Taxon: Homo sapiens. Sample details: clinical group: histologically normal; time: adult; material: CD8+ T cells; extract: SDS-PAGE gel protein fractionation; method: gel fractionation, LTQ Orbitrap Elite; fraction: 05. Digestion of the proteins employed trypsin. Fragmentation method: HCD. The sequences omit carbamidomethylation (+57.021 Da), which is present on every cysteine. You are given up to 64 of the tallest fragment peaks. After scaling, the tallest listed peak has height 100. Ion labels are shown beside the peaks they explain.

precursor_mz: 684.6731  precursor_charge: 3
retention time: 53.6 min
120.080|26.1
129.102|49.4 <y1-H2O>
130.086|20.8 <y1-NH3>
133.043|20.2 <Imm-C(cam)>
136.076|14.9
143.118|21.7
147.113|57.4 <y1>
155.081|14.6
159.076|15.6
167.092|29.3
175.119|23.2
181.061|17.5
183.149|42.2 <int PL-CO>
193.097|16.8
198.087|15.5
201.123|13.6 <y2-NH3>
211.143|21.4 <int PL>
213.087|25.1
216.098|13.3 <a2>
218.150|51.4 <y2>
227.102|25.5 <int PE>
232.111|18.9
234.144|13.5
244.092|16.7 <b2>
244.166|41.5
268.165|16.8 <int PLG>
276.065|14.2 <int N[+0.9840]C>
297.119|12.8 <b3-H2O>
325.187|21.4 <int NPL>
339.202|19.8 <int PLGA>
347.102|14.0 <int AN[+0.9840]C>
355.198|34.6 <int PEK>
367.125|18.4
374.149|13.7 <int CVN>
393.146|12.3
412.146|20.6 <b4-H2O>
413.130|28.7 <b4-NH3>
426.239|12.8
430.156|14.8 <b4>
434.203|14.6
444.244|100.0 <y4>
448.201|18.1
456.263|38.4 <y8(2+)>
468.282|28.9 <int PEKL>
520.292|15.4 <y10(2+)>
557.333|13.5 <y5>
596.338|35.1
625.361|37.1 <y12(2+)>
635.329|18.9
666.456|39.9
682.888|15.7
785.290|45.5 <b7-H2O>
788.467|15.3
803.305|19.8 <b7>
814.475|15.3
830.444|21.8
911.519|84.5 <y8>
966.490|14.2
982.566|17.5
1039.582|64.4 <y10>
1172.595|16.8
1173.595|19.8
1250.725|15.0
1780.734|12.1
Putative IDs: {"QDAN[+0.9840]CVNPLGAPEKLPEAK": "95%"}
PTMs: deamidation on N4
Elemental formula: C87H142N24O31S
Calculated monoisotopic mass: 2050.9994 Da
Bond coverage: 9 of 18
Protein: Receptor-type tyrosine-protein phosphatase C (PTPRC, P08575)
Protein's organism: Homo sapiens